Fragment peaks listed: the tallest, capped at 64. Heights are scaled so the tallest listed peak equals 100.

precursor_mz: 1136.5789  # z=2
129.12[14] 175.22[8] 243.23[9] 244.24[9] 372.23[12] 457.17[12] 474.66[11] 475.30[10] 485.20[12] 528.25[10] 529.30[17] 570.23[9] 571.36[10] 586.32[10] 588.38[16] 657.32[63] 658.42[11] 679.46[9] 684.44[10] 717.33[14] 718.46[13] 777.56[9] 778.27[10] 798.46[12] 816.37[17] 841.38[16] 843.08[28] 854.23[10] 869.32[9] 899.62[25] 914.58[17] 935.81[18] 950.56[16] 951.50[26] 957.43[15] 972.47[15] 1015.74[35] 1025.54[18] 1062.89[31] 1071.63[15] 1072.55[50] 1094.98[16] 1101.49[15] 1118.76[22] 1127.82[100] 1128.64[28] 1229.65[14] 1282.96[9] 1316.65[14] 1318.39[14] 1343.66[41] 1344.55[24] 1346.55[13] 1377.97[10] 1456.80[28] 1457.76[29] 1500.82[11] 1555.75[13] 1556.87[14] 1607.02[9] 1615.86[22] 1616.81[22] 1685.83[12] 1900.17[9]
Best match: IEMTLEVLNEKEADERPAGK, confident
Theoretical neutral mass: 2271.1417 Da | Error: +0.7 ppm | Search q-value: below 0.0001 | Precursor neutral mass: 2271.143 Da | Residues the ladder does not order: I1-E2, M3-T4, E10-K11, E12-A13, P17-K20
Fragment annotation: 372.23 [y4], 528.25 [y5], 657.32 [y6], 972.47 [y9], 1229.65 [y11], 1343.66 [y12], 1456.80 [y13], 1555.75 [y14], 843.08 [y15++], 899.62 [y16++], 1015.74 [y18++], 243.23 [b2], 475.30 [b4], 588.38 [b5], 717.33 [b6], 816.37 [b7], 1500.82 [b13], 1615.86 [b14], 129.12 [y1-H2O], 457.17 [b4-H2O], 570.23 [b5-H2O], 798.46 [b7-H2O], 1025.54 [b9-H2O], 1127.82 [precursor-H2O++], 658.42 [y6 isotope], 1344.55 [y12 isotope], 1457.76 [y13 isotope], 1556.87 [y14 isotope], 1616.81 [b14 isotope]

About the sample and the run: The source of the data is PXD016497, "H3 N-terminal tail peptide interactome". The sample was obtained from Xenopus laevis. Recorded for this sample: material: egg extract; extract: biotinylated H3.3 N-terminal tail peptide pull-down, streptavidin beads. The proteins had been digested by trypsin. The peptide ions were fragmented by HCD; the mass spectrometer was Orbitrap Fusion. Fragment tolerance: 0.5 m/z.